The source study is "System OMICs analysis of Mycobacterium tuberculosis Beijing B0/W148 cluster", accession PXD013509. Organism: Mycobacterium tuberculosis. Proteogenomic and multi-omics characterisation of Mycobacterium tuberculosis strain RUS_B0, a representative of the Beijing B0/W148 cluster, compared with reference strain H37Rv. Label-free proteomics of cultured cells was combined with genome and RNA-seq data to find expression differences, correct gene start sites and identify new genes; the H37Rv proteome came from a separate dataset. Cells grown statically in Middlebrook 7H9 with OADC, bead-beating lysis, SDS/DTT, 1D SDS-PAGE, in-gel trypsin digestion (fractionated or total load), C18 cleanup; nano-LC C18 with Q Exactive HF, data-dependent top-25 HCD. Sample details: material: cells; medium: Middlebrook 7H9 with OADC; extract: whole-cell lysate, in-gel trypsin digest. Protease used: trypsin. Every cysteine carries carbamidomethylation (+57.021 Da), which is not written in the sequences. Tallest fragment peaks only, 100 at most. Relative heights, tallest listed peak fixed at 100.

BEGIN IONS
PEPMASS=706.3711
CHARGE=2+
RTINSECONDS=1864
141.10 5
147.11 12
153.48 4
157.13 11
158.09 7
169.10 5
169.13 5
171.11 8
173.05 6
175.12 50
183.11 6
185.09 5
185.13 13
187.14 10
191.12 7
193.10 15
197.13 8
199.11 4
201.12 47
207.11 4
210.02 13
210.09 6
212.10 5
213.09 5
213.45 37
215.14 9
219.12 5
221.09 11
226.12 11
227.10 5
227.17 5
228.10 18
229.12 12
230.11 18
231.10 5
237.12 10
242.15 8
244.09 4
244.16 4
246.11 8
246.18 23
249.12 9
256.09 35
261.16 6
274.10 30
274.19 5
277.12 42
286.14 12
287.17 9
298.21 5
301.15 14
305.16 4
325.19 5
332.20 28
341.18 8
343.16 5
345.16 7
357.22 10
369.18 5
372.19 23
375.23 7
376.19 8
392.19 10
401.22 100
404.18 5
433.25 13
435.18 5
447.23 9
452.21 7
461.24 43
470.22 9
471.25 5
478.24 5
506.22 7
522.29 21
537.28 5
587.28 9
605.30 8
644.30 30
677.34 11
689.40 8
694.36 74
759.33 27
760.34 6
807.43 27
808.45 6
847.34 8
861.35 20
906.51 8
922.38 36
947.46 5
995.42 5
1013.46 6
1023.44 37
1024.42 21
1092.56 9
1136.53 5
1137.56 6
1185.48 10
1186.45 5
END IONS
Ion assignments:
m/z 175.12: y1 +R
m/z 694.36: y6
m/z 906.51: y8 +VI
m/z 221.09: b2 +GY
m/z 435.18: b4 +VD
m/z 506.22: b5 +A
m/z 605.30: b6 +V
m/z 158.09: y1-NH3
m/z 677.34: y6-NH3
m/z 587.28: b6-H2O
m/z 193.10: a2
Potential peptides:
1. GYVDAVIPPSHTR 0.90
Chemical formula: C63H98N18O19 | Share of listed intensity explained: 15% | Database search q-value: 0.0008 | From protein: Biotin-dependent acetyl-/propionyl-coenzyme A carboxylase beta5 subunit (accD5, P9WQH7) | Residues: 509-521 | Species: Mycobacterium tuberculosis | Observed mass: 1410.728 Da | Stretches of unproven order: G1-Y2, V3-D4, P8-T12
Another precursor seems to contribute: DGTLTYDGADPER, charge 2, m/z 705.31; its peaks: b2 173.05, b3 274.10, y6 644.30, y7 759.33, y8 922.38, y9 1023.44